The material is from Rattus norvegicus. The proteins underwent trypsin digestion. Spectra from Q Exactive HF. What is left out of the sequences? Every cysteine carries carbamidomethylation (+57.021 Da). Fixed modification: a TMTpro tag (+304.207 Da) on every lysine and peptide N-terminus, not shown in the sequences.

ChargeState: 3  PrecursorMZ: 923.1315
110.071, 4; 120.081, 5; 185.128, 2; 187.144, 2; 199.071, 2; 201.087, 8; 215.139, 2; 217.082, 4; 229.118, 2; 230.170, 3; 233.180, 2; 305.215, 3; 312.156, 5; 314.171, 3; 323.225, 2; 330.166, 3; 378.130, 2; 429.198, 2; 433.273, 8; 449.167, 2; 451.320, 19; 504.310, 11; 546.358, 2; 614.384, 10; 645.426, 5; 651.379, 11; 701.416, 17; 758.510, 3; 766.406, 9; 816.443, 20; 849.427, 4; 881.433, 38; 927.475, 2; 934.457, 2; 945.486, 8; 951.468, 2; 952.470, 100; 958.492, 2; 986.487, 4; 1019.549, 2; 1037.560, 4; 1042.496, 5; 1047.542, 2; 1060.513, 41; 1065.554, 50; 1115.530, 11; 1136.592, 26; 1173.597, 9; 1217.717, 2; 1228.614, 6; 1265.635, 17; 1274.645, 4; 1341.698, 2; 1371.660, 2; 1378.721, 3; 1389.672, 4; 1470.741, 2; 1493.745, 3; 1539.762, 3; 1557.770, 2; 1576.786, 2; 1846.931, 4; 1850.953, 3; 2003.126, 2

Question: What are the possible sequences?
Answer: QAFDDAIAELDTLN[+0.9840]EDSYK (0.99)

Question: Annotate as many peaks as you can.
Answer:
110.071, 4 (?); 120.081, 5 (imm F); 185.128, 2 (int(AI)); 187.144, 2 (int(TL-CO)); 199.071, 2 (int(DT-H2O)); 201.087, 8 (int(AE)); 215.139, 2 (int(TL)); 217.082, 4 (int(DT)); 229.118, 2 (int(LD)); 230.170, 3 (?); 233.180, 2 (?); 305.215, 3 (whole tag); 312.156, 5 (int(LDT-H2O)); 314.171, 3 (int(IAE)); 323.225, 2 (?); 330.166, 3 (int(LDT)); 378.130, 2 (int(FDD)); 429.198, 2 (int(AELD)); 433.273, 8 (b1); 449.167, 2 (int(AFDD)); 451.320, 19 (y1); 504.310, 11 (b2); 546.358, 2 (?); 614.384, 10 (y2); 645.426, 5 (?); 651.379, 11 (b3); 701.416, 17 (y3); 758.510, 3 (?); 766.406, 9 (b4); 816.443, 20 (y4); 849.427, 4 (?); 881.433, 38 (b5); 927.475, 2 (y5-H2O); 934.457, 2 (b6-H2O); 945.486, 8 (y5); 951.468, 2 (?); 952.470, 100 (b6); 958.492, 2 (?); 986.487, 4 (?); 1019.549, 2 (?); 1037.560, 4 (a7); 1042.496, 5 (y6-H2O); 1047.542, 2 (b7-H2O); 1060.513, 41 (y6); 1065.554, 50 (b7); 1115.530, 11 (?); 1136.592, 26 (b8); 1173.597, 9 (y7); 1217.717, 2 (?); 1228.614, 6 (?); 1265.635, 17 (b9); 1274.645, 4 (y8); 1341.698, 2 (?); 1371.660, 2 (y9-H2O); 1378.721, 3 (b10); 1389.672, 4 (y9); 1470.741, 2 (?); 1493.745, 3 (b11); 1539.762, 3 (?); 1557.770, 2 (?); 1576.786, 2 (b12-H2O); 1846.931, 4 (?); 1850.953, 3 (?); 2003.126, 2 (?)

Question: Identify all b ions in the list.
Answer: b1, b2, b3, b4, b5, b6, b7, b8, b9, b10 and b11.

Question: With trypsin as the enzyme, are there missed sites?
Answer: None were missed.

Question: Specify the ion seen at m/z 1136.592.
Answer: At m/z 1136.592 the ion is b8, which denotes the first 8 residues (QAFDDAIA), charge 1+.